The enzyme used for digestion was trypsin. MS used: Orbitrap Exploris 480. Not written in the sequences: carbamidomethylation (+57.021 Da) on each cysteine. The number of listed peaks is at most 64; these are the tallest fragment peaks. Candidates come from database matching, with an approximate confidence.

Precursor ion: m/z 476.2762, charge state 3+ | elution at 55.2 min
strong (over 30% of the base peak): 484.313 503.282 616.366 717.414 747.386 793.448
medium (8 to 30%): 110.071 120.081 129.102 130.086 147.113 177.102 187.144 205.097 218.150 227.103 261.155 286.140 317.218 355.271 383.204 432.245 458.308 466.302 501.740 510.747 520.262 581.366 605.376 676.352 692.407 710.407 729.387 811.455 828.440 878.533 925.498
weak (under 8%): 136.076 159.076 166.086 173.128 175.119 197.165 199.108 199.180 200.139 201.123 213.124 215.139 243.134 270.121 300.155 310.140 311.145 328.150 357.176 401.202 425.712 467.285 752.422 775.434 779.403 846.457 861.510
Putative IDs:
1) KLIEPETIADVAK, secure, 99%
Mods: none; Formula: C64H111N15O21; Monoisotopic mass: 1425.8079 Da; Precursor mass error: -0.8 ppm; Cleavages seen: 10 of 12; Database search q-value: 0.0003
Peak assignments: 129.102 is y1-18; 130.086 is y1-17; 147.113 is y1; 187.144 is int. TI-28; 199.108 is int. EP-28; 200.139 is y2-18; 201.123 is y2-17; 215.139 is int. TI; 218.150 is y2; 227.103 is int. EP; 243.134 is int. IE; 286.140 is int. ADV; 300.155 is int. IAD; 310.140 is int. PET-18; 317.218 is y3; 328.150 is int. PET; 355.271 is b3; 357.176 is int. ADVA; 401.202 is int. TIAD; 432.245 is y4; 466.302 is b4-18; 467.285 is b4-17; 484.313 is b4; 503.282 is y5; 581.366 is b5; 616.366 is y6; 710.407 is b6; 717.414 is y7; 793.448 is b7-18; 811.455 is b7; 828.440 is y8-18; 846.457 is y8; 925.498 is y9-18